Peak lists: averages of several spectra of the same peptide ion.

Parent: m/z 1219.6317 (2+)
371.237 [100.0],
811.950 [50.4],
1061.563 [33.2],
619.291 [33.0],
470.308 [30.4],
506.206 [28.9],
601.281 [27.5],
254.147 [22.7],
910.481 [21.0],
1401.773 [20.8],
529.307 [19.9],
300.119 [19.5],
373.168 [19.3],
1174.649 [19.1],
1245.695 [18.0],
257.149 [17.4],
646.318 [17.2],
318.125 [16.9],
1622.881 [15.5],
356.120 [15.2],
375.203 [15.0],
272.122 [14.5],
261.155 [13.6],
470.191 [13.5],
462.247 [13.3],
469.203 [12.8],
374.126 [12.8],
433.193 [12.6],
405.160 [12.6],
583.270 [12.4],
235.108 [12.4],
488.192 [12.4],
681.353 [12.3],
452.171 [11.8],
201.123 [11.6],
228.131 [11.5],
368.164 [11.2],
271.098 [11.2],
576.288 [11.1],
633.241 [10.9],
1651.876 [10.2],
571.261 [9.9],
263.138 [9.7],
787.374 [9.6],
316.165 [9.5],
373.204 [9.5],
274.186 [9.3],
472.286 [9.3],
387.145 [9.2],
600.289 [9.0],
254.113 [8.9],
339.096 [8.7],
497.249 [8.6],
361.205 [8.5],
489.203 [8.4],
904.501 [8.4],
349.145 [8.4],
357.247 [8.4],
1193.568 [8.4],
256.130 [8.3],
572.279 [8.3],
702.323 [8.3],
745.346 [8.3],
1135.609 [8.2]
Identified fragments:
274.186 → y2 +VR
371.237 → y3 +P
470.308 → y4 +V
1061.563 → y10
1174.649 → y11 +L
1245.695 → y12 +A
1401.773 → y14 +GV
1651.876 → y16 +SY
910.481 → y18++ +PA
506.206 → b5
619.291 → b6 +L
787.374 → b8 +PA
1193.568 → b12
272.122 → b3-H2O
373.168 → b4-H2O
488.192 → b5-H2O
601.281 → b6-H2O
228.131 → GVA internal
256.130 → PAS internal
263.138 → YV internal
300.119 → TTD-H2O internal
318.125 → TTD internal
405.160 → STTD internal
489.203 → b5-H2O isotope
Hits:
1) TSTTDLPASYGVALGTGNYVVPVR, 90%
Modifications: none | Calculated monoisotopic mass: 2437.2489 Da | Bond coverage: 10 of 23 | Order not shown by the fragments: T1-D5, P7-A8, S9-Y10, G11-V12, G15-V20, V23-R24

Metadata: Biological source: Zea mays. Fragmented using CID.